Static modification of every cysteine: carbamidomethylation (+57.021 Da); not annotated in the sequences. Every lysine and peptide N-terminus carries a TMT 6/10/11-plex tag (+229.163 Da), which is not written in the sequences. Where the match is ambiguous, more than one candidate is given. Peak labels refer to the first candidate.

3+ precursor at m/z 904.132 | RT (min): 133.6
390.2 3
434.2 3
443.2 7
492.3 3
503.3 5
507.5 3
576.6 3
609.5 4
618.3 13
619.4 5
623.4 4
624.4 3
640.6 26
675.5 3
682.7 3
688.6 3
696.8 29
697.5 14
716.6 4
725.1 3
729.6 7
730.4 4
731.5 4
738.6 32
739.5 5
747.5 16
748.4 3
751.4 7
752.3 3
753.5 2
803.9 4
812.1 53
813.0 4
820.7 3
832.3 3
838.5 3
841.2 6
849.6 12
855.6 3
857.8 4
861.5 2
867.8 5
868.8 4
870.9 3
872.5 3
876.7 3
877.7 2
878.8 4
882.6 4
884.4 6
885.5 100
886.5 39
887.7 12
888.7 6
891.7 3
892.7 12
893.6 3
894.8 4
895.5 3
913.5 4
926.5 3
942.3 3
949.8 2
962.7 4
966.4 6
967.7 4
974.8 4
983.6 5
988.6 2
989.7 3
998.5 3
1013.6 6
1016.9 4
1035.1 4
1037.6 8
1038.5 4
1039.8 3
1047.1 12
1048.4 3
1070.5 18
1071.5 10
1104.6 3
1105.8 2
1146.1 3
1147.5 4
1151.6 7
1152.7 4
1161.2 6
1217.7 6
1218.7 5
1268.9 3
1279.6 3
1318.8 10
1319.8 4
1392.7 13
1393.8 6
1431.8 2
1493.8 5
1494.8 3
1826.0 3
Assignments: y8 (885.5), b12-H2O^2+ (812.1), y8 iso1 (886.5), b11-H2O^2+ (738.6), b10^2+ (696.8), b9^2+ (640.6), y10 (1070.5), b11^2+ (747.5), y5 (618.3), b10 (1392.7), b13^2+ (849.6), b17^2+ (1047.1), y10 iso1 (1071.5), y12 (1318.8), b7 (1037.6), b4 (751.4), b8 (1151.6), y11 (1217.7), y9 (1013.6), b19^2+ (1161.2), b10 iso1 (1393.8), y4 (503.3), y5 iso1 (619.4), y11 iso1 (1218.7), b11 (1493.8), b7 iso1 (1038.5), b8 iso1 (1152.7), b14^2+ (913.5), y11^2+ (609.5), b3 (623.4), y12 iso1 (1319.8), b2 (492.3), y3 (390.2), b4 iso1 (752.3), b14 (1826.0), b11 iso1 (1494.8), b5 (838.5), b18^2+ (1104.6), b9 (1279.6), y13 (1431.8)
Rank 1: VYMQSQANQITFGQPGLDIQSR
Assignment confidence: 99%
Chemical formula: C115[13C]4H189N32[15N]O37S; Monoisotopic mass: 2709.3747 Da; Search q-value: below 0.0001; Taxon: Homo sapiens; Measured neutral mass: 2709.374 Da; Residues whose order the peaks leave open: V1-Y2, Q6-A7, P15-L17, Q20-R22

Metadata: Taxon: Homo sapiens. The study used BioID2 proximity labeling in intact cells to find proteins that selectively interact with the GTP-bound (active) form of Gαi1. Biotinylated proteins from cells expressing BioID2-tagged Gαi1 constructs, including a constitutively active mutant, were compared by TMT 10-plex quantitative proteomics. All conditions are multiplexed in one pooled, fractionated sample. Protein digestion was performed with trypsin. The instrument was Orbitrap Fusion, and the fragmentation method was CID. The fragment scans are low resolution (about ±0.5 m/z).